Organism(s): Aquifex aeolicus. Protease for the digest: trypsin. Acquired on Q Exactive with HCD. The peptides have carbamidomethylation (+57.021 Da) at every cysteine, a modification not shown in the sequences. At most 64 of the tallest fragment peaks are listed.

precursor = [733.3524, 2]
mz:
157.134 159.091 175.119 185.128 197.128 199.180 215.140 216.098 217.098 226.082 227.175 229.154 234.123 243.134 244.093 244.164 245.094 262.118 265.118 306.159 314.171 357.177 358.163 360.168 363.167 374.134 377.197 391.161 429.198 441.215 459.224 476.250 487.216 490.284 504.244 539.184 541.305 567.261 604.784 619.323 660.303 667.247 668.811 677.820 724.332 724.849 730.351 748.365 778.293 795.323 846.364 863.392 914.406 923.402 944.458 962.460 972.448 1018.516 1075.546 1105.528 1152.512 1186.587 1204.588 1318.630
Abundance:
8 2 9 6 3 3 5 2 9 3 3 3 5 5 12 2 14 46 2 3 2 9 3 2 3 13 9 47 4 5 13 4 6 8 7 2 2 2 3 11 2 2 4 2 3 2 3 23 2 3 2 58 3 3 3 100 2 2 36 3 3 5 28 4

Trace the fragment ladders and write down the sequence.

For precursor m/z 733.3524 and charge 2+: neutral mass 1464.690 Da.

Stepping through the y ions from the C-terminus, beginning from water plus a proton (19.018):
y1 175.119: +156.101 = R
y2 306.159: +131.040 = M
y3 377.197: +71.038 = A
y4 490.284: +113.087 = L/I
y5 619.323: +129.039 = E
y6 748.365: +129.042 = E
y7 863.392: +115.027 = D
y8 962.460: +99.068 = V
y9 1075.546: +113.086 = L/I
y10 1204.588: +129.042 = E
y11 1318.630: +114.042 = N
Remainder from the last y ion to MH+: 147.07 = F

The b ions, taken from the N-terminus, build up from a proton (1.007):
b2 262.118: +261.111 = a gap that fits F + N (order open)
b3 391.161: +129.043 = E
b4 504.244: +113.083 = L/I

Peptide: FNEIVDEEIAMR | calculated mass: 1464.692 Da. The mass differences alone cannot distinguish L from I.

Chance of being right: 0.99
Annotated peaks: 175.119 y1, 306.159 y2, 377.197 y3, 490.284 y4, 619.323 y5, 748.365 y6, 863.392 y7, 962.460 y8, 1075.546 y9, 1204.588 y10, 1318.630 y11, 262.118 b2, 391.161 b3, 504.244 b4, 360.168 y3-17, 730.351 y6-18, 846.364 y7-17, 944.458 y8-18, 1186.587 y10-18, 245.094 b2-17, 374.134 b3-17, 487.216 b4-17, 234.123 a2, 363.167 a3, 476.250 a4, 157.134 int IA-28, 185.128 int IA, 215.140 int EI-28, 216.098 int NE-28, 226.082 int NE-18, 243.134 int EI, 244.093 int NE, 314.171 int EIA, 357.177 int NEI